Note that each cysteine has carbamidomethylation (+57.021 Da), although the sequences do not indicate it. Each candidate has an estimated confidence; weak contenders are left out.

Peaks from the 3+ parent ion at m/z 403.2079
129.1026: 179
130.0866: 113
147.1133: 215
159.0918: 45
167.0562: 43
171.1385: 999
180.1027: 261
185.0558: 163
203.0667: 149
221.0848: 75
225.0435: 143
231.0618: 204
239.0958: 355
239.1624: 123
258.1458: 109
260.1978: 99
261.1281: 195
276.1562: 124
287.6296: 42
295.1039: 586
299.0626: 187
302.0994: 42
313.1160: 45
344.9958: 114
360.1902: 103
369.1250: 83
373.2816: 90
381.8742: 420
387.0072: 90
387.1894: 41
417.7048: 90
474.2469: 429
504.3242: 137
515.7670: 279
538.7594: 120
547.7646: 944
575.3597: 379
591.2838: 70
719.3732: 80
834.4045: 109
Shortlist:
#1 IM[Oxidation]LDKWEEK (0.99)
Formula: C54H86N12O17S
Explained intensity: 46%
Protein: Cytochrome P450 4B1 (CYP4B1, P13584)
Organism: Homo sapiens
Neutral mass: 1206.602 Da
Stretches of unproven order: W6-E7
Matched peaks:
129.1026: y(1)-H2O
130.0866: y(1)-NH3
147.1133: y(1)
159.0918: imm(W)
258.1458: y(2)-H2O
261.1281: b(2)
276.1562: y(2)
287.6296: y(4)-NH3(2+)
360.1902: y(5)(2+)
381.8742: p-CH4SO(3+)
387.1894: y(3)-H2O
417.7048: y(6)(2+)
474.2469: y(7)(2+)
515.7670: y(8)-CH4SO(2+)
538.7594: y(8)-H2O(2+)
547.7646: y(8)(2+)
591.2838: y(4)
719.3732: y(5)
834.4045: y(6)

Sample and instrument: The sample comes from Homo sapiens. The protease used was trypsin. Peptides were fragmented with HCD.